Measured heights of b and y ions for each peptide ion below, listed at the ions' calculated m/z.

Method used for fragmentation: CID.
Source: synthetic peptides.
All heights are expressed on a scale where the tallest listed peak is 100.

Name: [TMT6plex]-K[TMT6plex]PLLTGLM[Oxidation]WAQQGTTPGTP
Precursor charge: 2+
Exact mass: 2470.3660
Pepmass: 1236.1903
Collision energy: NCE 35
| Peak m/z | I [%] | annotation |
| :-: | :-: | :-: |
| 371.193 | 3 | y4 |
| 472.240 | 1 | y5 |
| 587.428 | 28 | b1 |
| 758.368 | 6 | y8 |
| 793.481 | 9 | b10^2+ |
| 797.565 | 6 | b3 |
| 857.510 | 17 | b11^2+ |
| 886.427 | 2 | y9 |
| 910.649 | 13 | b4 |
| 921.539 | 38 | b12^2+ |
| 950.050 | 19 | b13^2+ |
| 1000.574 | 40 | b14^2+ |
| 1011.697 | 17 | b5 |
| 1051.098 | 94 | b15^2+ |
| 1068.718 | 4 | b6 |
| 1128.135 | 8 | b17^2+ |
| 1143.543 | 1 | y11 |
| 1178.659 | 100 | b18^2+ |
| 1181.802 | 14 | b7 |
| 1328.838 | 11 | b8 |
| 1514.917 | 11 | b9 |
| 1585.954 | 18 | b10 |
| 1714.013 | 13 | b11 |
| 1842.071 | 8 | b12 |
| 1884.952 | 3 | y18 |
| 1899.093 | 3 | b13 |
| 2000.140 | 3 | b14 |

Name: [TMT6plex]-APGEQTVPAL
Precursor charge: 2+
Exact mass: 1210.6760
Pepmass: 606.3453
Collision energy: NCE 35
| Peak m/z | I [%] | annotation |
| :-: | :-: | :-: |
| 300.192 | 52 | y3 |
| 301.207 | 8 | b1 |
| 398.260 | 1 | b2 |
| 584.324 | 3 | b4 |
| 911.483 | 5 | y9 |
| 912.499 | 100 | b7 |

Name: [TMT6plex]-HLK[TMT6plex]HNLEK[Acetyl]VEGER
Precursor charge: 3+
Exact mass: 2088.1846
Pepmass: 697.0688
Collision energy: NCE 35
| Peak m/z | I [%] | annotation |
| :-: | :-: | :-: |
| 304.162 | 1 | y2 |
| 361.183 | 12 | y3 |
| 367.229 | 10 | b1 |
| 419.289 | 17 | b3^2+ |
| 444.725 | 2 | y7^2+ |
| 480.313 | 5 | b2 |
| 487.819 | 15 | b4^2+ |
| 490.226 | 14 | y4 |
| 501.267 | 10 | y8^2+ |
| 544.840 | 30 | b5^2+ |
| 558.288 | 2 | y9^2+ |
| 589.294 | 8 | y5 |
| 601.382 | 19 | b6^2+ |
| 626.818 | 5 | y10^2+ |
| 665.903 | 100 | b7^2+ |
| 750.956 | 28 | b8^2+ |
| 759.400 | 16 | y6 |
| 800.490 | 22 | b9^2+ |
| 805.447 | 12 | y11^2+ |
| 837.571 | 7 | b3 |
| 861.989 | 27 | y12^2+ |
| 865.012 | 28 | b10^2+ |
| 888.442 | 9 | y7 |
| 893.522 | 7 | b11^2+ |
| 958.044 | 37 | b12^2+ |
| 974.630 | 1 | b4 |
| 1001.526 | 8 | y8 |
| 1088.673 | 1 | b5 |
| 1115.569 | 7 | y9 |
| 1201.757 | 1 | b6 |
| 1252.628 | 7 | y10 |

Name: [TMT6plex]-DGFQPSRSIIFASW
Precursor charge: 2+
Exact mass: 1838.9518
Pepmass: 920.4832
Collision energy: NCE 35
| Peak m/z | I [%] | annotation |
| :-: | :-: | :-: |
| 292.129 | 1 | y2 |
| 345.197 | 14 | b1 |
| 402.219 | 3 | b2 |
| 490.272 | 4 | y8^2+ |
| 509.269 | 5 | b7^2+ |
| 510.235 | 1 | y4 |
| 533.788 | 2 | y9^2+ |
| 549.287 | 10 | b3 |
| 582.314 | 4 | y10^2+ |
| 623.319 | 2 | y5 |
| 646.343 | 1 | y11^2+ |
| 665.869 | 14 | b10^2+ |
| 677.346 | 33 | b4 |
| 719.878 | 1 | y12^2+ |
| 736.403 | 1 | y6 |
| 739.404 | 3 | b11^2+ |
| 748.388 | 1 | y13^2+ |
| 774.922 | 100 | b12^2+ |
| 818.438 | 5 | b13^2+ |
| 823.435 | 3 | y7 |
| 861.430 | 3 | b6 |
| 979.536 | 2 | y8 |
| 1017.531 | 2 | b7 |
| 1066.568 | 2 | y9 |
| 1163.621 | 27 | y10 |
| 1291.679 | 4 | y11 |
| 1330.732 | 2 | b10 |
| 1438.748 | 1 | y12 |
| 1477.800 | 2 | b11 |
| 1495.769 | 24 | y13 |
| 1548.837 | 12 | b12 |

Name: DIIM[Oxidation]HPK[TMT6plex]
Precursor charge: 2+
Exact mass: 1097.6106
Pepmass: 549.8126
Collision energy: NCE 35
| Peak m/z | I [%] | annotation |
| :-: | :-: | :-: |
| 229.118 | 5 | b2 |
| 342.202 | 10 | b3 |
| 376.276 | 21 | y1 |
| 379.215 | 21 | y4^2+ |
| 435.757 | 21 | y5^2+ |
| 473.328 | 100 | y2 |
| 489.238 | 13 | b4 |
| 492.299 | 20 | y6^2+ |
| 610.387 | 26 | y3 |
| 626.297 | 26 | b5 |
| 723.349 | 7 | b6 |
| 757.423 | 8 | y4 |
| 870.507 | 3 | y5 |